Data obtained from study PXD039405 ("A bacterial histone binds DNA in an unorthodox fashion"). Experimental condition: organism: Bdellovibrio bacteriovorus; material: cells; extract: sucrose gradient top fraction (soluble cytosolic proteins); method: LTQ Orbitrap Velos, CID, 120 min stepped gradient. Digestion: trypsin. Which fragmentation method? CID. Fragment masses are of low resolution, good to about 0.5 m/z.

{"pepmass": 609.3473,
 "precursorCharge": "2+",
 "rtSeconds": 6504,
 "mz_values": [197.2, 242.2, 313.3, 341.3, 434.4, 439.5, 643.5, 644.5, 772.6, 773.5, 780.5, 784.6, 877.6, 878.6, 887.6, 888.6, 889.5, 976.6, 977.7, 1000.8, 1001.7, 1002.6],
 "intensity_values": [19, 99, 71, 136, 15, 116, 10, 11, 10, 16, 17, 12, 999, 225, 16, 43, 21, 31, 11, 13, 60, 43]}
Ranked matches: {"GALVPFAQSLSK": "highly likely"}
Modified residues: none
Chemical formula: C56H92N14O16
Backbone bonds with an ion: 3 of 11
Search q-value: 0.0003
Protein: 3-ketoacyl-ACP reductase (B9G79_16280, A0A1Z3NC12)
Protein positions: 163-174
Fragment annotation: b3 at 242.2, a4 at 313.3, b4 at 341.3, y4 at 434.4, y8^2+ at 439.5, b8 at 784.6, y8 at 877.6, y8 isotope at 878.6, y9 at 976.6, y9 isotope at 977.7